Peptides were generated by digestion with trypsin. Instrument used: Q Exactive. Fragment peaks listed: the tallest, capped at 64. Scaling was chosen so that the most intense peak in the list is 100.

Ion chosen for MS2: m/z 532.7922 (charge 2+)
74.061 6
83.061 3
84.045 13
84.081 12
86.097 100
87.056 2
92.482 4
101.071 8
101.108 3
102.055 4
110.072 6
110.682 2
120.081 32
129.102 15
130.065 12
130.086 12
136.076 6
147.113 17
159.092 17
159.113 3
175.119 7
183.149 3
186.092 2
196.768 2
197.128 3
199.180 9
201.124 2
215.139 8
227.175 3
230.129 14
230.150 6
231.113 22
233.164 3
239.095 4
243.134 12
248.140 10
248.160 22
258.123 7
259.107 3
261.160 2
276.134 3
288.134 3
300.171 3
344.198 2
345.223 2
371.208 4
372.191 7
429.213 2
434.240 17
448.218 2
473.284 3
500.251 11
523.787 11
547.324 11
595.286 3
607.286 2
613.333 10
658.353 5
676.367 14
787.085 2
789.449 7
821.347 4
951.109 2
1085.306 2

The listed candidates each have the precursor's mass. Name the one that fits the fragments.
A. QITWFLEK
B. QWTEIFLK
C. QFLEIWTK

The peptide is QFLEIWTK (C). b and y ions matched in the spectrum: 1 for A, 1 for B and 7 for C.

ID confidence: confident, 99%
Peak labels:
147.113: y1 +K
248.160: y2 +T
434.240: y3 +W
547.324: y4 +I
676.367: y5 +E
789.449: y6 +L
276.134: b2 +QF
129.102: y1-H2O
130.086: y1-NH3
230.150: y2-H2O
658.353: y5-H2O
258.123: b2-H2O
259.107: b2-NH3
371.208: b3-H2O
372.191: b3-NH3
500.251: b4-H2O
613.333: b5-H2O
101.071: a1
248.140: a2
523.787: p-H2O++
215.139: LE-CO internal
233.164: FL-CO internal
243.134: LE internal
261.160: FL internal
288.134: WT internal
300.171: IW internal
429.213: EIW internal
74.061: T immonium
84.045: E-H2O immonium
84.081: K-NH3 immonium
86.097: L/I immonium
101.108: K immonium
102.055: E immonium
120.081: F immonium
159.092: W immonium